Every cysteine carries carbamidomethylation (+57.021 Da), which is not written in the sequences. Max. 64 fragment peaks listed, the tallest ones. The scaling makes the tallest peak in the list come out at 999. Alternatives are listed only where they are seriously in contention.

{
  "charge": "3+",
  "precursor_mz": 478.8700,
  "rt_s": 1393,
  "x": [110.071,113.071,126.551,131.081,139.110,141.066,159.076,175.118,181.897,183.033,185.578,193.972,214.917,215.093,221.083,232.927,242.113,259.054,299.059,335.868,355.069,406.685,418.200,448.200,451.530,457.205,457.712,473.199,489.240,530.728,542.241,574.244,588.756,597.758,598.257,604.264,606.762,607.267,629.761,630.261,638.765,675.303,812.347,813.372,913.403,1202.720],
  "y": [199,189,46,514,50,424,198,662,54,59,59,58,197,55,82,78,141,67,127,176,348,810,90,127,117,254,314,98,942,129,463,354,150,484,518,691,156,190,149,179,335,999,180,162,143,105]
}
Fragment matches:
675.303: y6
489.240: y4
406.685: y7(2+)
604.264: y5
175.118: y1
131.081: a2
542.241: y10-CH4SO(2+)
141.066: b2-H2O
574.244: y10(2+)
638.765: y11(2+)
457.205: y8(2+)
110.071: Imm-H
159.076: b2
607.267: y11-CH4SO(2+) isotope
630.261: y11-NH3(2+)
606.762: y11-CH4SO(2+)
629.761: y11-H2O(2+)
913.403: y8
530.728: y9(2+)
448.200: y8-H2O(2+)
473.199: precursor-NH3(3+)
418.200: y3
Assignment: GTESM(ox)THADAQDR
Confidence in the match: very likely
Could also be: none
PTMs: oxidation on M5
Formula: C54H87N19O25S
Mass error: +2.8 ppm
Bonds covered: 10 of 12
Protein match: PDZ and LIM domain protein 3 (PDLIM3, Q53GG5)
Taxon: Homo sapiens

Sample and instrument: Sample source (organism): Homo sapiens. The technique used to fragment the peptides was HCD.